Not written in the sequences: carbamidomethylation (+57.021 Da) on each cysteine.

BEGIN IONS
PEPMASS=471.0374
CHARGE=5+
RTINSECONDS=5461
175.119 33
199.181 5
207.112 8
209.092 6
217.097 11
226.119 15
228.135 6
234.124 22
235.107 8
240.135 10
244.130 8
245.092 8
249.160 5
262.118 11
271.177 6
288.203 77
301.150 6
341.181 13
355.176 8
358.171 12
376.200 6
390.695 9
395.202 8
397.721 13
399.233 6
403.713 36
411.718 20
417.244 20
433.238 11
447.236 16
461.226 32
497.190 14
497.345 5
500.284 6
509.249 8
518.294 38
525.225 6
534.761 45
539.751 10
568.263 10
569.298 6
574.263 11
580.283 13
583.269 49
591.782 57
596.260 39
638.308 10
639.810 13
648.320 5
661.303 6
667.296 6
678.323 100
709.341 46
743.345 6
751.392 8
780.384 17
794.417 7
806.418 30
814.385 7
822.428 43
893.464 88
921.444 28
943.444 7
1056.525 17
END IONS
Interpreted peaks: 175.119 y1 +R | 288.203 y2 +L | 417.244 y3 +E | 518.294 y4 +T | 678.323 y5 +C | 806.418 y6 +K | 403.713 y6(2+) | 921.444 y7 +D | 461.226 y7(2+) | 534.761 y8(2+) +F | 591.782 y9(2+) +N | 648.320 y10(2+) +L | 497.190 b4 | 596.260 b5 +V | 709.341 b6 +I | 355.176 b6(2+) | 822.428 b7 +L | 411.718 b7(2+) | 893.464 b8 +A | 447.236 b8(2+) | 1056.525 b9 +Y | 271.177 y2-17 | 399.233 y3-18 | 500.284 y4-18 | 395.202 y6-17(2+) | 583.269 y9-17(2+) | 639.810 y10-17(2+) | 568.263 a5 | 207.112 internal-AY-28 | 228.135 internal-LN | 234.124 internal-NF-28 | 235.107 internal-AY | 244.130 internal-DK | 262.118 internal-NF | 525.225 internal-CQHV
Likeliest peptide: ACQHVILAYLNFDKCTELR (0.99)
Chemical formula: C103H163N29O30S2 | Precursor mass error: -2.4 ppm | Share of listed intensity explained: 79% | Bond coverage: 15 of 18 | Source protein: Vitellogenin (NEMVEDRAFT_v1g205229, A7S177) | Residues: 577-595

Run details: Material from Nematostella vectensis was analysed. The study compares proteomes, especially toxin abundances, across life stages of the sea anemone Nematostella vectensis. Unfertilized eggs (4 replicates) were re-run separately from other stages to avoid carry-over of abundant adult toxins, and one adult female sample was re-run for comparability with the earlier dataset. Proteins were proteolysed with trypsin. The instrument was Q Exactive, and the fragmentation method was HCD.